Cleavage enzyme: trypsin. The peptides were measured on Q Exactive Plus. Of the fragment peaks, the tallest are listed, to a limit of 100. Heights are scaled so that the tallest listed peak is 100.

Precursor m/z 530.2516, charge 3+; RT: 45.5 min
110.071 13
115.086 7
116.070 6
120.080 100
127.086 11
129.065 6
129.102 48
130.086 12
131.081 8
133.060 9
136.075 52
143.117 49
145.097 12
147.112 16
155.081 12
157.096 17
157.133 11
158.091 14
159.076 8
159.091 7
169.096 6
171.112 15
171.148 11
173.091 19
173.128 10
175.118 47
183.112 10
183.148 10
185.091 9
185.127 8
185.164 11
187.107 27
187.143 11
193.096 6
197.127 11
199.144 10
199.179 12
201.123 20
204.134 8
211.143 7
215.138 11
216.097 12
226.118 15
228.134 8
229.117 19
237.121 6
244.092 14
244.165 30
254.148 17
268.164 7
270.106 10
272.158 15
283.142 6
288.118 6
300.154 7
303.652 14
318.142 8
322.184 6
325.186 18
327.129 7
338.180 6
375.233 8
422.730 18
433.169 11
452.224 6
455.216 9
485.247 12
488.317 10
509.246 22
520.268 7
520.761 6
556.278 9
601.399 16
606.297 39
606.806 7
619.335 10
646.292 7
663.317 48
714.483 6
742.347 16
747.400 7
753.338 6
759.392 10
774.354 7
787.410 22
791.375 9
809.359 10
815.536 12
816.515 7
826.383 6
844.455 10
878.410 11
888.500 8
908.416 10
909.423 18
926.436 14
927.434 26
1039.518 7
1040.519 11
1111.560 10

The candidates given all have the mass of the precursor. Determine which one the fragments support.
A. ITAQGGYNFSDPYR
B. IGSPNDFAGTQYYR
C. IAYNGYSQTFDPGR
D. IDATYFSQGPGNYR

(D)
Matched ions (b and y): 3 for A, 3 for B, 2 for C and 11 for D.

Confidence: almost certain
Fragment matches:
mz,ion
175.118,y1+ +R
338.180,y2+ +Y
452.224,y3+ +N
509.246,y4+ +G
606.297,y5+ +P
303.652,y5++
663.317,y6+ +G
791.375,y7+ +Q
878.410,y8+ +S
229.117,b2+ +ID
300.154,b3+ +A
158.091,y1-NH3+
646.292,y6-NH3+
774.354,y7-NH3+
908.416,b8-H2O+
201.123,a2+
272.158,a3+
270.106,int DAT-H2O
288.118,int DAT
120.080,imm F
136.075,imm Y